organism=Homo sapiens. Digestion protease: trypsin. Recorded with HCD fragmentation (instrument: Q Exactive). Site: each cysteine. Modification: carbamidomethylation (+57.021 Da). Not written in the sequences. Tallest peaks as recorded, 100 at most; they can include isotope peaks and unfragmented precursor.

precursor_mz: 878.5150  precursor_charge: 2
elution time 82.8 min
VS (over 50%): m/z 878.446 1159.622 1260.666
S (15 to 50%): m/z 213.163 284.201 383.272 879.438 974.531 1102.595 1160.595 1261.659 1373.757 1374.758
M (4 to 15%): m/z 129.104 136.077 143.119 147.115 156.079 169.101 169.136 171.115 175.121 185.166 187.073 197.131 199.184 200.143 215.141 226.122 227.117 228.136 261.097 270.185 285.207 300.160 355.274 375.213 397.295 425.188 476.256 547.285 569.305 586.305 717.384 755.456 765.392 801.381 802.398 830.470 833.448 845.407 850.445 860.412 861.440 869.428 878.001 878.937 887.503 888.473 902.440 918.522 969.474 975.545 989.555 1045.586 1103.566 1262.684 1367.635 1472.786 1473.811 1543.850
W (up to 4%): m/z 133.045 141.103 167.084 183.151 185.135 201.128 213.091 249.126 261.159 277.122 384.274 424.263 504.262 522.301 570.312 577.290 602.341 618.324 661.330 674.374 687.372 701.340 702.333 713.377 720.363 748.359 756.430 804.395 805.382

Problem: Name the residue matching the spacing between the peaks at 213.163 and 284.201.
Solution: Observed difference: 71.038. Matching residue: alanine (A). Residue mass: 71.037.

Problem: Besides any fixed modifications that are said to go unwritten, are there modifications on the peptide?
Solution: Negative.

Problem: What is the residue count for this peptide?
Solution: The peptide is 19 residues long.

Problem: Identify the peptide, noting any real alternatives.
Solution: LVAVITGGASGLGLATAER (confidence 0.99)

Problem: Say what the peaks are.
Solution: int(VA-CO) = 143.119; int(VA) = 171.115; y1 = 175.121; a2 = 185.166; int(IT-H2O) = 197.131; b2 = 213.163; int(IT) = 215.141; int(GLG) = 228.136; int(VAV) = 270.185; b3 = 284.201; b3 iso1 = 285.207; a4 = 355.274; b4 = 383.272; b4 iso1 = 384.274; y4 = 476.256; y5 = 547.285; y15^2 = 687.372; y7 = 717.384; y8 = 830.470; y9 = 887.503; y10 = 974.531; y11 = 1045.586; y12 = 1102.595; y13 = 1159.622; y14 = 1260.666; y14 iso1 = 1261.659; y15 = 1373.757; y15 iso1 = 1374.758; y16 = 1472.786; y17 = 1543.850

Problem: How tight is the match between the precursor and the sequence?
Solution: The error is +15.0 ppm relative to the theoretical m/z of 878.5018.

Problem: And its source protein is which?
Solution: 3-hydroxyacyl-CoA dehydrogenase type-2 (HSD17B10, Q99714), residues 11 to 29.